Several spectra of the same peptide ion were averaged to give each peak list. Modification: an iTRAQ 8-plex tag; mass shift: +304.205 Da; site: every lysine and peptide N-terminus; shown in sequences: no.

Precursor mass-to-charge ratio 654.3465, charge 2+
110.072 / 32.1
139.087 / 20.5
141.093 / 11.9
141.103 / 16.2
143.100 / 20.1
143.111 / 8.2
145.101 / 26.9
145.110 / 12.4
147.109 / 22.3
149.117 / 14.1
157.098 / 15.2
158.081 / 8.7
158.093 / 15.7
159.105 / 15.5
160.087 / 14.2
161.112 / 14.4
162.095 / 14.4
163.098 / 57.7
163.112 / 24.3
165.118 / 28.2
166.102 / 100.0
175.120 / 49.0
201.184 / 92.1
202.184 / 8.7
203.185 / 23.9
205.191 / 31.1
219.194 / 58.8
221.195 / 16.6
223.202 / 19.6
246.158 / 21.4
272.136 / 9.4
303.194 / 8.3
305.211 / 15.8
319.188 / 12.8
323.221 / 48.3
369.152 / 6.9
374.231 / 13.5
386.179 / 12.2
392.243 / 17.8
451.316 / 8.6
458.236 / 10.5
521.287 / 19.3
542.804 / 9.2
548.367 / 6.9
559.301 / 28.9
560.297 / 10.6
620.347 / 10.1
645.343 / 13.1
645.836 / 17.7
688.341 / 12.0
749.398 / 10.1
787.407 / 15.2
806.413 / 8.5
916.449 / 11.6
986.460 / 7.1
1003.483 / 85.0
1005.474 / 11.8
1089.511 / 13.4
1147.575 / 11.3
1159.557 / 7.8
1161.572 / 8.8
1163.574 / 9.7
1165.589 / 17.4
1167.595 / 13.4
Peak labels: 158.09 -> y1-NH3, 175.12 -> y1, 272.14 -> y2-NH3, 305.21 -> intact tag, 386.18 -> y3-NH3, 392.24 -> b1, 521.29 -> b2, 559.30 -> y5, 560.30 -> y5 iso1, 620.35 -> b3, 645.34 -> p-H2O++, 645.84 -> p-NH3++, 688.34 -> y6, 749.40 -> b4, 787.41 -> y7, 806.41 -> b5, 916.45 -> y8
Candidate: SEVEGVNNR - near certain
Modified residues: only the fixed ones; Calculated mass: 1306.6784 Da

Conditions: The sample comes from Escherichia coli. The peptide ions were fragmented by HCD.